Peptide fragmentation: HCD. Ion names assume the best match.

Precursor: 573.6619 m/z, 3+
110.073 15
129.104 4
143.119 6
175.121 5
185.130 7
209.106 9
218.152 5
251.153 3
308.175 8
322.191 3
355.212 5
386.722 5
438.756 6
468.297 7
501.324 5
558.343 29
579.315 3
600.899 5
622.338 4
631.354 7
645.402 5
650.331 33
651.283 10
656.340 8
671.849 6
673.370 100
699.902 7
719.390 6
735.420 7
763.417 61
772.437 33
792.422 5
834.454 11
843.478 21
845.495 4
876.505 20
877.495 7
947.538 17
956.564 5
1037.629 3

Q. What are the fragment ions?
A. 175.121 (y1) | 501.324 (y4) | 558.343 (y5) | 673.370 (y6) | 772.437 (y7) | 386.722 (y7²⁺) | 843.478 (y8) | 956.564 (y9) | 308.175 (b3) | 650.331 (b7) | 763.417 (b8) | 876.505 (b9) | 438.756 (b9²⁺) | 947.538 (b10) | 656.340 (y6-NH3) | 143.119 (a2) | 622.338 (a7) | 735.420 (a8) | 185.130 (internal AI) | 251.153 (internal LH) | 110.073 (H immonium)

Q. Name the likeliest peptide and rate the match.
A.
#1 GLHVGDAILAVN[Deamidated]GVNLR | high